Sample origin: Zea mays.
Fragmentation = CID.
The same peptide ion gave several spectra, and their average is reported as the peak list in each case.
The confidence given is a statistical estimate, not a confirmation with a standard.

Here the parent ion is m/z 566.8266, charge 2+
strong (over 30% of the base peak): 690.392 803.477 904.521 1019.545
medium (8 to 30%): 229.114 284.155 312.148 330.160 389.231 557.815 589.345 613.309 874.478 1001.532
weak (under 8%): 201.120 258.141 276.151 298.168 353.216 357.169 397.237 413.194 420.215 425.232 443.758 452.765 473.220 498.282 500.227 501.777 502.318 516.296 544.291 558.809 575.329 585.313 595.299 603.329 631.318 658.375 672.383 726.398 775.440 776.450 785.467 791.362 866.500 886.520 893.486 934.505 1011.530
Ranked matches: {"LDTLTSIIEK": "99%"}
Mods: none
Theoretical neutral mass: 1131.6387 Da
Bonds covered: 8 of 9
Residues whose order the peaks leave open: E9-K10
Explained peaks: 276.151 y2, 389.231 y3, 502.318 y4, 589.345 y5, 690.392 y6, 803.477 y7, 904.521 y8, 452.765 y8²⁺, 1019.545 y9, 229.114 b2, 330.160 b3, 544.291 b5, 631.318 b6, 258.141 y2-H2O, 672.383 y6-H2O, 785.467 y7-H2O, 886.520 y8-H2O, 443.758 y8-H2O²⁺, 1001.532 y9-H2O, 312.148 b3-H2O, 425.232 b4-H2O, 613.309 b6-H2O, 726.398 b7-H2O, 201.120 a2, 516.296 a5, 603.329 a6, 557.815 precursor-H2O²⁺